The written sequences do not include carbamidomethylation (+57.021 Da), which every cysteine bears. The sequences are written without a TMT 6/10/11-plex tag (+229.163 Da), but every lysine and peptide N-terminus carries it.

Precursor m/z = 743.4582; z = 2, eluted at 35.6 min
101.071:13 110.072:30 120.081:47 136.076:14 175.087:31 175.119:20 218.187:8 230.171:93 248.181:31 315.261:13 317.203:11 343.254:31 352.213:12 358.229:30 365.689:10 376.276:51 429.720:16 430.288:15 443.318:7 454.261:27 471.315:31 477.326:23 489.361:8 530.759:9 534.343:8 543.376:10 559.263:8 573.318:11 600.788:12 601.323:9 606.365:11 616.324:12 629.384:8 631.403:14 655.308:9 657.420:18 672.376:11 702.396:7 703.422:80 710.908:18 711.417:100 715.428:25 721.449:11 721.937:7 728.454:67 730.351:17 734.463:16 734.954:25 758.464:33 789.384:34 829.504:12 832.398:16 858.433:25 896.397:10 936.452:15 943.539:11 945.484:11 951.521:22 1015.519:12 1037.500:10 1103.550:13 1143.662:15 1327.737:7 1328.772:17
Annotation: 376.276 = y_1, 477.326 = y_2, 534.343 = y_3, 631.403 = y_4, 728.454 = y_5, 829.504 = y_6, 943.539 = y_7, 1143.662 = y_9, 343.254 = b_1, 430.288 = b_2, 543.376 = b_3, 657.420 = b_4, 758.464 = b_5, 711.417 = y_5-NH3, 315.261 = a_1, 734.463 = prec-H2O++, 734.954 = prec-NH3++, 230.171 = cleaved tag
Candidate: ISLNTPPGTK
Probability: 99%
Theoretical neutral mass: 1484.8968 Da | Precursor mass error: +3.4 ppm | Protein: Tudor domain-containing protein 3 (Tdrd3, Q66HC1) | Protein's organism: Rattus norvegicus | Measured neutral mass: 1484.902 Da

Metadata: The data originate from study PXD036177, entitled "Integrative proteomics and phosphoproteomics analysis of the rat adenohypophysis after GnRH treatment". The sample was taken from Rattus norvegicus. Conditions of this sample: material: adenohypophysis; multiplexed conditions: negative control and GnRH (gonadorelin) treated. Peptides were generated by digestion with trypsin. Peptides were fragmented with HCD and the spectra were recorded on Q Exactive HF.